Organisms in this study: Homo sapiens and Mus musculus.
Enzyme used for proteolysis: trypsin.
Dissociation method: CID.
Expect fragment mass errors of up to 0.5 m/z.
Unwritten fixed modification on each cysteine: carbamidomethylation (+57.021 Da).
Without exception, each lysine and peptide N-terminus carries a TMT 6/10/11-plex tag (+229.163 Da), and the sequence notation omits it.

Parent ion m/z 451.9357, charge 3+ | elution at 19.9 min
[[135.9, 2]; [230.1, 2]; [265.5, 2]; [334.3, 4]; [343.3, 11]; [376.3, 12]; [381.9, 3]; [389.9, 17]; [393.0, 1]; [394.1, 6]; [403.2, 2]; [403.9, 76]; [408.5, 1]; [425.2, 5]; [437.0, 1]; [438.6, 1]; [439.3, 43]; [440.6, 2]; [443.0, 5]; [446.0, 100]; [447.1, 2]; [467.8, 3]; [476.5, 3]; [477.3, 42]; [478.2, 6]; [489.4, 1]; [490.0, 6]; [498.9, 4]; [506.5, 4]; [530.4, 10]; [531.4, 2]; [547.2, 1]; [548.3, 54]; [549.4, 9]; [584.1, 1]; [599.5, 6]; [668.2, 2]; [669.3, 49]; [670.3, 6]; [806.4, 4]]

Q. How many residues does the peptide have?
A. Length: 7 residues.

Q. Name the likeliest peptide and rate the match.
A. LYYHATK, confident

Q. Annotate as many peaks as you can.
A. 334.3 is y4-H2O^2, 343.3 is y4^2 or b1, 376.3 is y1, 403.9 is b4^2, 439.3 is b5^2, 446.0 is precursor-H2O^3, 477.3 is y2, 490.0 is b6^2, 530.4 is y3-H2O, 548.3 is y3, 549.4 is y3+i, 669.3 is b3, 670.3 is b3+i, 806.4 is b4

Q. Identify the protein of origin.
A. Serine/threonine-protein kinase TBK1 (TBK1, Q9UHD2, Homo sapiens), residues 590 to 596; the same sequence is also encoded elsewhere (other genes: 1).

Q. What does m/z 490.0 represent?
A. m/z 490.0 = b6^2; the first 6 residues (LYYHAT), charge 2+.